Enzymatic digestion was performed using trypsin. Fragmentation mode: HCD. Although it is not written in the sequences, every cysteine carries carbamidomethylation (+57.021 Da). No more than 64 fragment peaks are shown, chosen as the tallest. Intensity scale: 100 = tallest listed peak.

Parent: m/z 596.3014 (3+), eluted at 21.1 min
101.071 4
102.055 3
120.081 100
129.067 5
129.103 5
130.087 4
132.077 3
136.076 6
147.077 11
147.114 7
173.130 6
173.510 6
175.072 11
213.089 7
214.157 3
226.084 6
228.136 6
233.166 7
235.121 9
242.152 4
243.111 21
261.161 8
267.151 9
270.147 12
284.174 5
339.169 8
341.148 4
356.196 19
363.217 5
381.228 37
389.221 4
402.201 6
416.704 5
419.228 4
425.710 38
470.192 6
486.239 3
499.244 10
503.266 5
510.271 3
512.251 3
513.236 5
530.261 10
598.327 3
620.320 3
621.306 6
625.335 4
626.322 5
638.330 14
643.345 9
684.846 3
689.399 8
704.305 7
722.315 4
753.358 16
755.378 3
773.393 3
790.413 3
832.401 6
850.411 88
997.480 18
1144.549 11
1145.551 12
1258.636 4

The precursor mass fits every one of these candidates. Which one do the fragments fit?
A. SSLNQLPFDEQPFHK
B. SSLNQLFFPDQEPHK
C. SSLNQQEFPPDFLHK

Candidate B.

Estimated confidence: 0.99
Marked peaks: {"imm(Q)": 101.07, "imm(E)": 102.06, "imm(F)": 120.08, "y(1)-H2O+": 129.10, "y(1)-NH3+": 130.09, "a(2)+": 147.08, "y(1)+": 147.11, "b(2)+": 175.07, "int(PD)": 213.09, "int(QL-CO)": 214.16, "int(LN)": 228.14, "int(LF-CO)": 233.17, "int(PH)": 235.12, "int(QL)": 242.15, "int(NQ)": 243.11, "int(LF)": 261.16, "b(3)-H2O+": 270.15, "y(2)+": 284.17, "int(PDQ)": 341.15, "int(LNQ)": 356.20, "y(3)-H2O+": 363.22, "y(3)+": 381.23, "int(QLF)": 389.22, "b(4)+": 402.20, "y(7)-H2O++": 416.70, "y(7)++": 425.71, "int(PDQE)": 470.19, "y(8)++": 499.24, "int(NQLF)": 503.27, "y(4)+": 510.27, "b(5)-H2O+": 512.25, "b(5)-NH3+": 513.24, "b(5)+": 530.26, "y(5)-H2O+": 620.32, "y(5)-NH3+": 621.31, "b(6)-H2O+": 625.34, "b(6)-NH3+": 626.32, "y(5)+": 638.33, "b(6)+": 643.35, "int(PDQEPH)": 704.31, "y(6)+": 753.36, "b(7)-NH3+": 773.39, "b(7)+": 790.41, "y(7)-H2O+": 832.40, "y(7)+": 850.41, "y(8)+": 997.48, "y(9)+": 1144.55, "y(9)+ isotope": 1145.55}